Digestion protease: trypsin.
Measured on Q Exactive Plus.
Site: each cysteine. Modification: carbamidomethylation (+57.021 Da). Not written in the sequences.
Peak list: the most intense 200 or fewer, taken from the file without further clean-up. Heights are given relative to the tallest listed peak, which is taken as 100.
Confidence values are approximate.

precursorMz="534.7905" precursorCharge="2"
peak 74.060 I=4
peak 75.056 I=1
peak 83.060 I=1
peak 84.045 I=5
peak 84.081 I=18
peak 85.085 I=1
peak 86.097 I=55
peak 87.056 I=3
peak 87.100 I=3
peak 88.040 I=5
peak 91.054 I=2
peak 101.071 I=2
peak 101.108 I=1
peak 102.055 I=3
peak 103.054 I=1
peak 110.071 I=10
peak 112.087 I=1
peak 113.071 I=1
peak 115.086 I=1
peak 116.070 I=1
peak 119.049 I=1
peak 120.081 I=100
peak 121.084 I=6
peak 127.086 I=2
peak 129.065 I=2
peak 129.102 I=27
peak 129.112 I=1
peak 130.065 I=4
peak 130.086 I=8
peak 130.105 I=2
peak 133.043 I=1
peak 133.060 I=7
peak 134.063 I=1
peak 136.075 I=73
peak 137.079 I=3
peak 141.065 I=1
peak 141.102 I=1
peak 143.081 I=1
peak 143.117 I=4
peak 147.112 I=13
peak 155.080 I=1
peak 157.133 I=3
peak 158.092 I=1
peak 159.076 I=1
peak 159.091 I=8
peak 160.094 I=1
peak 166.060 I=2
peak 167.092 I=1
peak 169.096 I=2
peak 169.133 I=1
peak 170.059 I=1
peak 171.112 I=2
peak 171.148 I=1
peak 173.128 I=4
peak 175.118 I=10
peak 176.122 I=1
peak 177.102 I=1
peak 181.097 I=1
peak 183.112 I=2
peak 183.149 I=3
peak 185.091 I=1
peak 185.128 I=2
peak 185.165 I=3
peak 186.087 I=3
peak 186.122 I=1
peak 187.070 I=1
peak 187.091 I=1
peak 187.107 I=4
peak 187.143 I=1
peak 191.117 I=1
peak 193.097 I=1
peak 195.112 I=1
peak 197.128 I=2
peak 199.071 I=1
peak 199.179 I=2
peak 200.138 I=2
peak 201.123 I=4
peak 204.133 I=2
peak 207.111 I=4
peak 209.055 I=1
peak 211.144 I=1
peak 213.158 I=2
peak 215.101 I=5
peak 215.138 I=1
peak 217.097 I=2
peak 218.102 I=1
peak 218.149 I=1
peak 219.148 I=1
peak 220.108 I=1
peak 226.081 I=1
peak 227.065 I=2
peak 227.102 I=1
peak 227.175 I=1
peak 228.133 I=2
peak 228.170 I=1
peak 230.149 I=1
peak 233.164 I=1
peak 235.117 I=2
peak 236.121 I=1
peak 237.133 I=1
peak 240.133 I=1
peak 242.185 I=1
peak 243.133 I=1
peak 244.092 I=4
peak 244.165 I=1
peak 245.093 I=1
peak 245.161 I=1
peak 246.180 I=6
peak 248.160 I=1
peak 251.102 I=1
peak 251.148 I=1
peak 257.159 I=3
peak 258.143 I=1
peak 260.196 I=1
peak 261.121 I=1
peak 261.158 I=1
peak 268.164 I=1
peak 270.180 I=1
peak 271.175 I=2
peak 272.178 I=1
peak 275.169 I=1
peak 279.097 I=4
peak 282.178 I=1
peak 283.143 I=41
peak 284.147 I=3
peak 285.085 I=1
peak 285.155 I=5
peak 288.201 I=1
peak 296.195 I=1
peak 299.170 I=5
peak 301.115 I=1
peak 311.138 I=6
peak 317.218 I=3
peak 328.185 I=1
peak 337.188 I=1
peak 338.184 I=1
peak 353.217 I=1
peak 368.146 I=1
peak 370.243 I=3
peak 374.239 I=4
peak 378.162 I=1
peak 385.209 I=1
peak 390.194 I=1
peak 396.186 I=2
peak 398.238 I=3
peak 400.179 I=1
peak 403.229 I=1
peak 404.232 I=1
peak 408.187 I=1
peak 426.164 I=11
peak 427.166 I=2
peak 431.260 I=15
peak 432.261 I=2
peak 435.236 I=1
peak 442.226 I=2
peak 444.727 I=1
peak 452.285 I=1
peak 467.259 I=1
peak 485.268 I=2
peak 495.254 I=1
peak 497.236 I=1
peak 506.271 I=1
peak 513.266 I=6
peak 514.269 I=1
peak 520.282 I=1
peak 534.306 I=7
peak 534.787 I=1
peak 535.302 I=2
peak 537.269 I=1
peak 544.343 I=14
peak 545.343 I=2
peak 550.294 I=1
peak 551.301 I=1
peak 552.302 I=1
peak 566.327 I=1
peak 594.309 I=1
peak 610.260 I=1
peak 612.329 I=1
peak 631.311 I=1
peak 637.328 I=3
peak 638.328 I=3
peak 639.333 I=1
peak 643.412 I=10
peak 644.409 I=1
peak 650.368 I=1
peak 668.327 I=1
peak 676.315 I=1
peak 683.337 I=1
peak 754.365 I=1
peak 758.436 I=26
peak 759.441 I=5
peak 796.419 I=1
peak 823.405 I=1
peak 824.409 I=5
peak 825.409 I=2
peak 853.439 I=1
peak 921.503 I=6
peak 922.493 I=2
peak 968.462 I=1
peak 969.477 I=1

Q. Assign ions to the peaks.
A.
- y1, 147.112
- y2, 246.180
- y3, 317.218
- y4, 374.239
- y5, 431.260
- y6, 544.343
- y7, 643.412
- y8, 758.436
- y9, 921.503
- b2, 311.138
- b3, 426.164
- y1-H2O, 129.102
- y1-NH3, 130.086
- y2-H2O, 228.170
- a2, 283.143
- prec++, 534.787
- int. GA-CO, 101.071
- int. GA, 129.065
- int. LG-CO, 143.117
- int. LG, 171.112
- int. VL-CO, 185.165
- int. GGA, 186.087
- int. DV-CO, 187.107
- int. VL, 213.158
- int. DV, 215.101
- int. LGG, 228.133
- int. YD-CO, 251.102
- int. VLG, 270.180
- int. YD, 279.097
- int. GGAV, 285.155
- int. LGGA, 299.170
- int. DVL, 328.185
- int. YDV, 378.162
- int. DVLG, 385.209
- Imm-K-NH3, 84.081
- Imm-L/I, 86.097
- Imm-D, 88.040
- Imm-K, 101.108
- Imm-F, 120.081
- Imm-Y, 136.075
- Imm-K-NH3 13C, 85.085
- Imm-L/I 13C, 87.100
- Imm-F 13C, 121.084
- Imm-Y 13C, 137.079
- int. GGA 13C, 187.091
- a2 13C, 284.147
- b3 13C, 427.166
- y5 13C, 432.261
- y6 13C, 545.343
- y8 13C, 759.441

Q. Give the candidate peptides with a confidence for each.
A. {"FYDVLGGAVK": "secure, 99%"}